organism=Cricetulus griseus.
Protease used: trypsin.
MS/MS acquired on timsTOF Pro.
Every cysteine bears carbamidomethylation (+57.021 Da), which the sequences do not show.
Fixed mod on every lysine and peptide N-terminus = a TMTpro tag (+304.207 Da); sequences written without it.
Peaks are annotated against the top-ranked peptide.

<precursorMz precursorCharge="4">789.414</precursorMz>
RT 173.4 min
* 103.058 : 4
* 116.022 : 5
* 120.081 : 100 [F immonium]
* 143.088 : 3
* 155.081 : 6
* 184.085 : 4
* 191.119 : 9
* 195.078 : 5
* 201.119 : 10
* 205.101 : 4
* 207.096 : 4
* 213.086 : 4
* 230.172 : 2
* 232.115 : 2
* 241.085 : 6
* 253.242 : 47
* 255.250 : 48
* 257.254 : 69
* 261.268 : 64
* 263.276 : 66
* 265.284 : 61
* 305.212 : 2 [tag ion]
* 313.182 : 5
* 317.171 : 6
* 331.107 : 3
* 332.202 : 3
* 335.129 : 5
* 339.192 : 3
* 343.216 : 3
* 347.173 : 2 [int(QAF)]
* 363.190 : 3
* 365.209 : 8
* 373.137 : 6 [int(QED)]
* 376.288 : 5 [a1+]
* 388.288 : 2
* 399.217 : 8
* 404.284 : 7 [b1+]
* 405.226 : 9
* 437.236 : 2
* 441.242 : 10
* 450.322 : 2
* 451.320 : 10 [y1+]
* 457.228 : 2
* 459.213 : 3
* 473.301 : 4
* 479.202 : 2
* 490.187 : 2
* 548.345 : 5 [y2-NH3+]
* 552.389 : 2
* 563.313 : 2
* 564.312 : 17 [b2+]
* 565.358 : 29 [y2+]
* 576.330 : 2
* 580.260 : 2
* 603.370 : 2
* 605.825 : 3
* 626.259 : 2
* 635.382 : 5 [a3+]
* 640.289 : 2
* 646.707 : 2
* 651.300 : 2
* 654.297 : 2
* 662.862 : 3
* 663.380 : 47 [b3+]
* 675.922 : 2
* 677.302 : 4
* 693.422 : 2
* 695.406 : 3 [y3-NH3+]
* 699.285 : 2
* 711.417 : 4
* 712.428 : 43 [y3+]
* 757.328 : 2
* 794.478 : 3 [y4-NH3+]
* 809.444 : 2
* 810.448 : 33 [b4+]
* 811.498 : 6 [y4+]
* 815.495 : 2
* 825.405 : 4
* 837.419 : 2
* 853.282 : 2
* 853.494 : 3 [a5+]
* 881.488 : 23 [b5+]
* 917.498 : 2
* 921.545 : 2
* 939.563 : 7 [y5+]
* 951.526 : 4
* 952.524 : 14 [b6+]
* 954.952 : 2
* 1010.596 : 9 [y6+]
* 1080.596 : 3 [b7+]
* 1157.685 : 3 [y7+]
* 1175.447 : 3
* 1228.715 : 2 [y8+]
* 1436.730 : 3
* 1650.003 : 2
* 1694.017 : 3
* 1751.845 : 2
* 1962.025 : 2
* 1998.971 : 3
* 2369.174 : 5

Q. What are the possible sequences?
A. VCVFAAQEDLETMQAFAQVFNK - confident

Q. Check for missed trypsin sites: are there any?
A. No.

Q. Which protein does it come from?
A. xanthine dehydrogenase (I79_014624, G3HUL2), residues 2924 to 2945; it is shared, with other genes numbering 3.

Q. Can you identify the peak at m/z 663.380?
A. The peak at m/z 663.380 is b3+: the first 3 residues (VCV), charge 1+.

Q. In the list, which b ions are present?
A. b1, b2, b3, b4, b5, b6 and b7.